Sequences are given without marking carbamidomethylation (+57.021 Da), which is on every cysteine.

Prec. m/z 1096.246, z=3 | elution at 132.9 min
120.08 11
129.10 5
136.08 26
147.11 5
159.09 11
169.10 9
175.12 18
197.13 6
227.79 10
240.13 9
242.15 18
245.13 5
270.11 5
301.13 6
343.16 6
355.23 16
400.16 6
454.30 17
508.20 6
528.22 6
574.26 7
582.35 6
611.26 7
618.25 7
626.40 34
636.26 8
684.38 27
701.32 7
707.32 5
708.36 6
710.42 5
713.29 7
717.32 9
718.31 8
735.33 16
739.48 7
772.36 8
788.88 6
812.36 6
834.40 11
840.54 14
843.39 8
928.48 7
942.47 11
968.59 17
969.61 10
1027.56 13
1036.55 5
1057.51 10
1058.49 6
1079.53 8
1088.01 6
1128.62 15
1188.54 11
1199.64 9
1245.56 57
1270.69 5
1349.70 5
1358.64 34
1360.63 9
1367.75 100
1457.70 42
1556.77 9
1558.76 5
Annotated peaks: 175.12 y1 +R; 626.40 y6; 739.48 y7 +L; 840.54 y8 +T; 968.59 y10 +GA; 1128.62 y11 +C; 1199.64 y12 +A; 1270.69 y13 +A; 1367.75 y14 +P; 684.38 y14^2; 242.15 b3 +AAV; 355.23 b4 +L; 454.30 b5 +V; 582.35 b6 +Q; 710.42 b7 +Q; 928.48 b8 +W(+31.99); 1027.56 b9 +V; 169.10 int. PA; 240.13 int. PAA; 400.16 int. PAAC; 528.22 int. PAACGA; 574.26 int. VQQW(+31.99); 136.08 imm Y; 159.09 imm W
Proposed peptides:
1) AAVLVQQW(+31.99)VSYADTELIPAACGATLPALGLR: strong
Mods: dioxidation on W8; Elemental formula: C147H236N38O45S; Calculated mass: 3285.7067 Da; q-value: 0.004; Source protein: Valine--tRNA ligase (Vars1, Q9Z1Q9); Measured neutral mass: 3285.716 Da; Order taken from the database: A1-V3, S10-I17, G22-A23, P26-L30

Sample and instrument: The sample comes from Mus musculus. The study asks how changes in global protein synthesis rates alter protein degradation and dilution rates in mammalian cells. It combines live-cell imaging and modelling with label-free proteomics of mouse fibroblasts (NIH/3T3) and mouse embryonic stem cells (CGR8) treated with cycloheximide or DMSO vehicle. enzyme=trypsin. MS/MS on Orbitrap Exploris 480, fragmentation by HCD.